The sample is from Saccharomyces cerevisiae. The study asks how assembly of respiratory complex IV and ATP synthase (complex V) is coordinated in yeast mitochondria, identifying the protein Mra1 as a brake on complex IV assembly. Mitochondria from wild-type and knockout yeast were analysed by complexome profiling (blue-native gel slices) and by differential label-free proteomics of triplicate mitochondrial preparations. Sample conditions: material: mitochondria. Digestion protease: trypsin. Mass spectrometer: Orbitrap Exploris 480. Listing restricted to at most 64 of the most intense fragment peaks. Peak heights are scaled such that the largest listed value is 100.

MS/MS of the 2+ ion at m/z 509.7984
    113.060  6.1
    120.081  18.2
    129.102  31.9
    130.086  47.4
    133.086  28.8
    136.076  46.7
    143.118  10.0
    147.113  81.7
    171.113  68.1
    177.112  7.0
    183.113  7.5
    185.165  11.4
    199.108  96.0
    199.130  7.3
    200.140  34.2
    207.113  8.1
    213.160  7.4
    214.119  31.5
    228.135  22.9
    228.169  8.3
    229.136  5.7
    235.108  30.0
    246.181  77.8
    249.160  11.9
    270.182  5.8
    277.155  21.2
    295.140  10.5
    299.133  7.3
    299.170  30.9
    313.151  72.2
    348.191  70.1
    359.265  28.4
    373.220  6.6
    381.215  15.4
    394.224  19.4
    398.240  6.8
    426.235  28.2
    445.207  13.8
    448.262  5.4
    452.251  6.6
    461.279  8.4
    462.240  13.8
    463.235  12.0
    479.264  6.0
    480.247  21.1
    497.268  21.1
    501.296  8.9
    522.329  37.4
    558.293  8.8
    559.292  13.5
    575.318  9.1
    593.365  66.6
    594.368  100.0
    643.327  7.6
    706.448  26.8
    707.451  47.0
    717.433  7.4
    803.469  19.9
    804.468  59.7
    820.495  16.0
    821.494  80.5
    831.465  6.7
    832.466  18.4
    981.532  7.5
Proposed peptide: [+27.9949]-AVNLAYLVK
Match confidence: 0.85
Modified residues: formylation on the N-terminus; Calculated mass: 1017.5859 Da; Precursor mass error: -3.6 ppm
Labelled peaks:
199.108,b2
147.113,y1
246.181,y2
313.151,b3
348.191,internal LAY
171.113,a2
593.365,y5
130.086,y1-NH3
136.076,Y immonium
522.329,y4
200.140,internal NL-CO
129.102,y1-H2O
214.119,internal VN
299.170,internal NLA
235.108,internal AY
359.265,y3
426.235,b4
706.448,y6
228.135,internal NL
277.155,internal YL
480.247,b5-NH3
497.268,b5
803.469,y7-NH3
820.495,y7
249.160,internal YL-CO
185.165,internal LV-CO
295.140,b3-H2O
461.279,internal LAYL
228.169,y2-H2O
207.113,internal AY-CO
213.160,internal LV
398.240,a4
479.264,b5-H2O